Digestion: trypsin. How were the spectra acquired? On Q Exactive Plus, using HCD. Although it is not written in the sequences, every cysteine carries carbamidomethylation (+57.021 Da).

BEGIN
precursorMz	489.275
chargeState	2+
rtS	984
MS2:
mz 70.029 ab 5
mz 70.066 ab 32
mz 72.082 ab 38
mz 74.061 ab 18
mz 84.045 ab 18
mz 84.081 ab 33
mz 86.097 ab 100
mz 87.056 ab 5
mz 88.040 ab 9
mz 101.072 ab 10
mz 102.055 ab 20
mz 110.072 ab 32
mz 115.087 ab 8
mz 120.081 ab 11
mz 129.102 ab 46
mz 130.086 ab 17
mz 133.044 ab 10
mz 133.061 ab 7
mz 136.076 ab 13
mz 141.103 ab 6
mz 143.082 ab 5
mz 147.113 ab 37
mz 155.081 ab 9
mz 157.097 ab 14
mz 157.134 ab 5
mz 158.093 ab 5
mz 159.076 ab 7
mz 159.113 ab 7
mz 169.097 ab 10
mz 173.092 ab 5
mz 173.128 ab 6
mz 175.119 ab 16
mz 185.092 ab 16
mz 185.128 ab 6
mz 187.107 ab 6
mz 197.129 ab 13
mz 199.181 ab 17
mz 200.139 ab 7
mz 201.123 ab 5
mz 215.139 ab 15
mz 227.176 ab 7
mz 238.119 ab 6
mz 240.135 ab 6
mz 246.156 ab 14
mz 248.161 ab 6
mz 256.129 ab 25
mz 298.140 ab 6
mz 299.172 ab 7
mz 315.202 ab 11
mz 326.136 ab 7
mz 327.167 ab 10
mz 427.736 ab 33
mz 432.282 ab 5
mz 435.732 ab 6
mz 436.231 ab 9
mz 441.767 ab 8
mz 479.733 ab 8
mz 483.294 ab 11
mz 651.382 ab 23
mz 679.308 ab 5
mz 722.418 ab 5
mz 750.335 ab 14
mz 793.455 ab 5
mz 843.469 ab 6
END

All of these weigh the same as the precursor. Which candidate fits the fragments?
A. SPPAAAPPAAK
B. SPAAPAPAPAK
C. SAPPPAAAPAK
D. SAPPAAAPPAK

Choice B (SPAAPAPAPAK).

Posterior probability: 99%
Fragment ions: 70.066: P immonium; 84.081: K-NH3 immonium; 129.102: y1-H2O; 130.086: y1-NH3; 147.113: y1; 157.097: a2; 185.092: b2; 200.139: y2-H2O; 201.123: y2-NH3; 238.119: b3-H2O; 240.135: internal PAA; 256.129: b3; 299.172: a4; 315.202: y3; 327.167: b4; 483.294: y5; 651.382: y7; 722.418: y8; 793.455: y9